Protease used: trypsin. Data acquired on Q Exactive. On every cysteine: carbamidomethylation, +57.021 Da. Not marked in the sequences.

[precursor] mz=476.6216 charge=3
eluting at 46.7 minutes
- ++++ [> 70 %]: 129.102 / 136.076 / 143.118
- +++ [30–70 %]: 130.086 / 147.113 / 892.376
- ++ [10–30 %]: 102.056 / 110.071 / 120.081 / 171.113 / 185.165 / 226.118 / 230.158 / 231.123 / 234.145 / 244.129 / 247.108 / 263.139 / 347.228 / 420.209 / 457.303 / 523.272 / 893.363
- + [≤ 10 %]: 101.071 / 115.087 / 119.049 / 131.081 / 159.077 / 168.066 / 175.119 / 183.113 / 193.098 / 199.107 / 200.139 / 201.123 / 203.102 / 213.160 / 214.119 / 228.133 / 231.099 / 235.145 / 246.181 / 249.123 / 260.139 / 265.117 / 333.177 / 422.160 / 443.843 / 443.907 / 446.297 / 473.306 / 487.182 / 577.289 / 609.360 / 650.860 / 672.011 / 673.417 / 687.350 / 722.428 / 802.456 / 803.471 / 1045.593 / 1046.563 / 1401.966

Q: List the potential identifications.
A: GLVLDKETVNLVK
How sure: very high, 99%

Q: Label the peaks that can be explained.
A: imm E 102.056, y1-H2O 129.102, y1-NH3 130.086, a2 143.118, y1 147.113, b2 171.113, y2 246.181, y4 473.306, b6-NH3 609.360, y6 673.417, y7 802.456, y9 1045.593